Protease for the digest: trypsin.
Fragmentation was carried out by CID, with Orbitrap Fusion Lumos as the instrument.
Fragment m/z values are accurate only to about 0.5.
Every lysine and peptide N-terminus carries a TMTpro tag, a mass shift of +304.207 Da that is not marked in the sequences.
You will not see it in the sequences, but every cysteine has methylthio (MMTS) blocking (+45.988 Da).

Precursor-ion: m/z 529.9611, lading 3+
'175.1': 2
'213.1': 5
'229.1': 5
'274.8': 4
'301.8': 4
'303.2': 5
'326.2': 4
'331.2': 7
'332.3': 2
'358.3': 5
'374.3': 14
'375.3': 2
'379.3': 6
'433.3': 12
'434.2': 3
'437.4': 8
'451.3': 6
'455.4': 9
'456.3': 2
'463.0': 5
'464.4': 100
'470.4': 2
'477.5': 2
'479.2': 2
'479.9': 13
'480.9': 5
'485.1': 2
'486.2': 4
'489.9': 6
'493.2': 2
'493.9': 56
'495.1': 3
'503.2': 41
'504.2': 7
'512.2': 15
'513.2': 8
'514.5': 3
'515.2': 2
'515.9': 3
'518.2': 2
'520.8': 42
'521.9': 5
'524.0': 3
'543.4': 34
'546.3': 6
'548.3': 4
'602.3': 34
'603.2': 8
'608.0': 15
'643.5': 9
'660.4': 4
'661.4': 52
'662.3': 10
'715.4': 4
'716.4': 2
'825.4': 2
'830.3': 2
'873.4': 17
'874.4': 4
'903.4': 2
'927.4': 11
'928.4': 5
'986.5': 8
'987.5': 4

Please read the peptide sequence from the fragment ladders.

Precursor m/z 529.9611, charge 3+, neutral mass 1586.861 Da.

y series read C-terminus first; origin at water plus a proton (19.018):
y1 175.1: +156.1 = R
y2 303.2: +128.1 = Q
y3 374.3: +71.1 = A
y4 503.2: +128.9 = E
y5 602.3: +99.1 = V
y6 715.4: +113.1 = L/I
y7 830.3: +114.9 = D
y8 927.4: +97.1 = P
From the end of the y ladder to the whole peptide (MH+): 660.5 = an unresolved gap

The b series goes from the N-terminus, and its starting value is a proton (1.007):
b1 433.3: +432.3 = Q with the terminal +304.21
b2 546.3: +113.0 = L/I
b3 661.4: +115.1 = D
b5 873.4: +212.0 = perhaps D + P, or L/I + V (order unknown)
b6 986.5: +113.1 = L/I

Peptide: QLDPDLVEAQR | calculated mass: 1586.859 Da. The mass differences alone cannot distinguish L from I.

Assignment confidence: confident, 99%
Matched peaks: 175.1 is y1; 301.8 is y5++; 303.2 is y2; 358.3 is y6++; 374.3 is y3; 375.3 is y3 13C; 433.3 is b1; 434.2 is b1 13C; 437.4 is b5++; 455.4 is y8-H2O++; 464.4 is y8++; 486.2 is y4-NH3; 493.9 is b6++; 503.2 is y4; 504.2 is y4 13C; 518.2 is a2; 543.4 is b7++; 546.3 is b2; 602.3 is y5; 603.2 is y5 13C; 608.0 is b8++; 643.5 is b9++; 661.4 is b3; 662.3 is b3 13C; 715.4 is y6; 716.4 is y6 13C; 830.3 is y7; 873.4 is b5; 874.4 is b5 13C; 927.4 is y8; 928.4 is y8 13C; 986.5 is b6; 987.5 is b6 13C